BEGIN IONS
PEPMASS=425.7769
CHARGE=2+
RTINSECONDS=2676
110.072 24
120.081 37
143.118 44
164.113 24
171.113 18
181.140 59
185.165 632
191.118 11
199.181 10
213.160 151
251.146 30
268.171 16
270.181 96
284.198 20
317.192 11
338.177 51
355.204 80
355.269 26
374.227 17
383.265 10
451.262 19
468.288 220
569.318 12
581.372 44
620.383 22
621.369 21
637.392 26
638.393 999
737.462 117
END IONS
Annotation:
181.14,y1 +R(+6)
268.17,y2 +S
355.20,y3 +S
468.29,y4 +I
581.37,y5 +I
638.39,y6 +G
737.46,y7 +V
213.16,b2 +LV
270.18,b3 +G
383.27,b4 +I
164.11,y1-NH3
251.15,y2-NH3
338.18,y3-NH3
451.26,y4-NH3
620.38,y6-H2O
621.37,y6-NH3
185.17,a2
355.27,a4
143.12,internal-GI-CO
171.11,internal-GI
284.20,internal-GII
Peptide call: LVGIISSR(+6)
Estimated confidence: 99%
Modified residues: a heavy SILAC label on R8; Mass error: +1.5 ppm; Cleavages seen: 7 of 7; Protein match: Inosine-5'-monophosphate dehydrogenase 2 (IMPDH2, P12268); Species: Homo sapiens

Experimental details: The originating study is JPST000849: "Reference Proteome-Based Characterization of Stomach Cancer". Taxonomy: Homo sapiens. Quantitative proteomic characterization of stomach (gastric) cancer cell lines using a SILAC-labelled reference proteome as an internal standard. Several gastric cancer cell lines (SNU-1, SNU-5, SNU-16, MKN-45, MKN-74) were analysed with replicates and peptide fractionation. Recorded for this sample: strain: SNU-1; material: cells; health: stomach cancer; fraction: fraction 7. Peptides were generated by digestion with trypsin. Which instrument and fragmentation? Q Exactive and HCD.